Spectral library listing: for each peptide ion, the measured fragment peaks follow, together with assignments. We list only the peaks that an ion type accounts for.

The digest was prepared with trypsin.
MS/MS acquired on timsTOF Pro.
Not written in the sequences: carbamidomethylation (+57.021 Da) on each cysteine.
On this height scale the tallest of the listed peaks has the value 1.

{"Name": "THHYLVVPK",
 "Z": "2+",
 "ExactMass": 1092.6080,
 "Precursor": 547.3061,
 "MZ": [244.159,376.174,496.785,539.227,652.312,718.430,751.390,850.448,855.495],
 "intensity": [1.00,0.24,0.41,0.54,0.64,0.36,0.92,0.18,0.22],
 "annotation": ["y2","b3","y8++","b4","b5","y6","b6","b7","y7"]}
Confidence in the match: 0.99